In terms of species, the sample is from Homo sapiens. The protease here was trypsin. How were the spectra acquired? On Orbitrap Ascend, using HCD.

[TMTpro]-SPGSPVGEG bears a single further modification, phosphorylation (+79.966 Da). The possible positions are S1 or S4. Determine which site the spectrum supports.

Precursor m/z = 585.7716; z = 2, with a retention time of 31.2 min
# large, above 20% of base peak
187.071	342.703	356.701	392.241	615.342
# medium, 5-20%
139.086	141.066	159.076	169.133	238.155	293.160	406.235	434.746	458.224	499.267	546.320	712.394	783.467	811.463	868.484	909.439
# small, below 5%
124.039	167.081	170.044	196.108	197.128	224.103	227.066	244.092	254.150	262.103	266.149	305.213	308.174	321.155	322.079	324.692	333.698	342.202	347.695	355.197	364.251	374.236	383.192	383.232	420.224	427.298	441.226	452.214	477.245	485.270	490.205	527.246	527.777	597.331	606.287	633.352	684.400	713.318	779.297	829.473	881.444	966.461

Site = S4; peptide = [TMTpro]-SPGS[Phospho]PVGEG. Placement on S4 fits b3 at 546.320 and y8 at 779.297; placement on S1 does not.

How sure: 99%
Peaks accounted for: 169.133: int PV-CO, 187.071: y2-H2O, 197.128: int PV, 244.092: y3-H2O, 254.150: int PVG, 262.103: y3, 305.213: tag ion, 322.079: int PGS[Phospho], 364.251: a1, 383.192: int PVGE, 458.224: y5, 527.246: y6-H3PO4, 546.320: b3, 615.342: b4-H3PO4, 712.394: b5-H3PO4, 713.318: b4, 779.297: y8, 811.463: b6-H3PO4, 868.484: b7-H3PO4, 881.444: a6, 909.439: b6, 966.461: b7